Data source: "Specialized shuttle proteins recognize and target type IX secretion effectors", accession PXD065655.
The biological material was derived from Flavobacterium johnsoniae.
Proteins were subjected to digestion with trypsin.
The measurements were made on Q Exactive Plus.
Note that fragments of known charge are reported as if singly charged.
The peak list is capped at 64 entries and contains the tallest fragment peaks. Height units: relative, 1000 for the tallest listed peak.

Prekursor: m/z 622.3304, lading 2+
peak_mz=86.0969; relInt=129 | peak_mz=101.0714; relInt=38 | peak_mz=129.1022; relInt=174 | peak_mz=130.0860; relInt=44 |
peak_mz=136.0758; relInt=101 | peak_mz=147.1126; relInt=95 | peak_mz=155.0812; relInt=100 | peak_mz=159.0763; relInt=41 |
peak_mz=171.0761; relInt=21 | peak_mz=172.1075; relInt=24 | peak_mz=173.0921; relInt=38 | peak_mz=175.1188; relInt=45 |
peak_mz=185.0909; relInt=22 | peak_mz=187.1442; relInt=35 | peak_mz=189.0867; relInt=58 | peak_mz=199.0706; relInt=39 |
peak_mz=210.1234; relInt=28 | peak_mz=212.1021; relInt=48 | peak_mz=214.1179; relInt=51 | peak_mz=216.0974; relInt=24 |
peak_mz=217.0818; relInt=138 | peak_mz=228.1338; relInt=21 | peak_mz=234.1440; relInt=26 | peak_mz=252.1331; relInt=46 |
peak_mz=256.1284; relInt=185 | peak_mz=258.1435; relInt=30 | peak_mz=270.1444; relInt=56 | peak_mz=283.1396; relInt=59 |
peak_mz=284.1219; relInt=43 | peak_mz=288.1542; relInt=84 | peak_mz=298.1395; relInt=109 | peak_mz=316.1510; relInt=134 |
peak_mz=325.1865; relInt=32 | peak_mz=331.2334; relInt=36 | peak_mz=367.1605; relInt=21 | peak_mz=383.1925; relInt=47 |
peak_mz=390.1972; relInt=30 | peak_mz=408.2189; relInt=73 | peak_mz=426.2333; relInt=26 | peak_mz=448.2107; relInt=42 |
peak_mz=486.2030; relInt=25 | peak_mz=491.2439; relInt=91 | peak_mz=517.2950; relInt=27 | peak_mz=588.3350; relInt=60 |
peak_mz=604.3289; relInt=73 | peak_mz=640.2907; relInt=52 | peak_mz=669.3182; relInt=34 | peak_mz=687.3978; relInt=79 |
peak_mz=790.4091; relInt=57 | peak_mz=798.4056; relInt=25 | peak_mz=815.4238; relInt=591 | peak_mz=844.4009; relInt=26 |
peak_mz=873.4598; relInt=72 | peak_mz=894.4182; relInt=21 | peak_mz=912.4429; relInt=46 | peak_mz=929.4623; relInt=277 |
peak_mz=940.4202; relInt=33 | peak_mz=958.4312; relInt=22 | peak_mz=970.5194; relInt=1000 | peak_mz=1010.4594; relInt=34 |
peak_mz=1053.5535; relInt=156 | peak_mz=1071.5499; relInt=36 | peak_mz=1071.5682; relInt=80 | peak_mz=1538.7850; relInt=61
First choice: ATTPE[+57.0215]VAADLAK, 90%
Error: +0.5 ppm; Matched intensity: 45%; Cleavages seen: 9 of 11; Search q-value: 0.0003; Protein match: TPR repeat-containing protein (Fjoh_0488, A5FMN9); Protein's organism: Flavobacterium johnsoniae; Measured neutral mass: 1242.646 Da; Residues the ladder does not order: A1-T2, L10-A11
Assignments: 86.0969 immonium L/I | 129.1022 y1-H2O | 130.0860 y1-NH3 | 147.1126 y1 | 155.0812 b2-H2O | 173.0921 b2 | 256.1284 b3-H2O | 331.2334 y3 | 383.1925 internal PE[+57.0215]V | 517.2950 y5 | 588.3350 y6 | 640.2907 internal PE[+57.0215]VAAD | 687.3978 y7 | 798.4056 b8 | 873.4598 y8 | 970.5194 y9 | 1053.5535 y10-H2O | 1071.5682 y10